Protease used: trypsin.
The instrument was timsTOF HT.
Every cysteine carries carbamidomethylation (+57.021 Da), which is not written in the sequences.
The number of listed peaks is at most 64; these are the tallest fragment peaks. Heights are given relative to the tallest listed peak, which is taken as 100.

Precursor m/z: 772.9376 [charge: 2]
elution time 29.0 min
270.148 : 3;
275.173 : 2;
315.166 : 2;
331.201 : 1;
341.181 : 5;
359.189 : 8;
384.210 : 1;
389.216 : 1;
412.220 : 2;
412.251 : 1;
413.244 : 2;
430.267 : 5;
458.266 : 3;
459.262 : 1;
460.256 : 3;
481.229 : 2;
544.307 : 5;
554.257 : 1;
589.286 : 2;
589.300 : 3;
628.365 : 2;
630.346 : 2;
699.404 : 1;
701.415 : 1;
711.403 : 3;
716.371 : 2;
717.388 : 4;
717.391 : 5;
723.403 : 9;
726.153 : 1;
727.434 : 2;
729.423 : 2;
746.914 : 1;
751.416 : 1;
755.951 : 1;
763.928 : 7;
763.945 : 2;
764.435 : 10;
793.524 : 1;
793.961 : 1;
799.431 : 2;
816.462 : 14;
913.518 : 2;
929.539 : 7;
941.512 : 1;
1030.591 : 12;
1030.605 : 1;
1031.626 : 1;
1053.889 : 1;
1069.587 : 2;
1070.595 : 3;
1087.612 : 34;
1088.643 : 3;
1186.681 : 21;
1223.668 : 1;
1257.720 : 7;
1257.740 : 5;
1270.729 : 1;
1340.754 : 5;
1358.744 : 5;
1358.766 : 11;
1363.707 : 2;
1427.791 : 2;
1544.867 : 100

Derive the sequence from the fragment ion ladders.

The neutral mass of the precursor (m/z 772.9376, 2+) is 1543.861 Da.

The y series goes from the C-terminus, and its starting value is water plus a proton (19.018):
y2 275.173: +256.155 = perhaps K + Q (order unknown)
y3 389.216: +114.043 = N
y4 460.256: +71.040 = A
y5 589.300: +129.044 = E
y6 717.388: +128.088 = K
y7 816.462: +99.074 = V
y8 929.539: +113.077 = L/I
y9 1030.591: +101.052 = T
y10 1087.612: +57.021 = G
y11 1186.681: +99.069 = V
y12 1257.720: +71.039 = A
y13 1358.766: +101.046 = T
MH+ - last y ion: 186.10 = perhaps S + V (order unknown)

b series (read from the N-terminus; start 1.007, a proton):
b(n) 359.189: +358.182 = an unread stretch
b(n) 458.266: +99.077 = V
b(n) 729.423: +271.157 = an unread stretch

So far the sequence reads [186.10 Da]TAVGTLVKEAN[256.155 Da], with masses in place of the unread parts. Leu and Ile weigh the same, so both are written L.

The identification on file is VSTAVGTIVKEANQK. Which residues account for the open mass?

186.10 = VS (calculated 186.100)
256.155 = QK (calculated 256.154)
Whole peptide: calculated 1543.857 Da, measured 1543.861.

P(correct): 0.99
Annotated peaks:
- 275.173: y2
- 389.216: y3
- 460.256: y4
- 589.300: y5
- 717.388: y6
- 816.462: y7
- 929.539: y8
- 1030.591: y9
- 1087.612: y10
- 544.307: y10++
- 1186.681: y11
- 1257.720: y12
- 1358.766: y13
- 723.403: y14++
- 359.189: b4
- 458.266: b5
- 729.423: b8
- 799.431: y7-NH3
- 1069.587: y10-H2O
- 1070.595: y10-NH3
- 1340.754: y13-H2O
- 1427.791: y14-H2O
- 270.148: b3-H2O
- 341.181: b4-H2O
- 711.403: b8-H2O
- 331.201: a4
- 430.267: a5
- 763.928: precursor-H2O++
- 764.435: precursor-NH3++
- 1544.867: precursor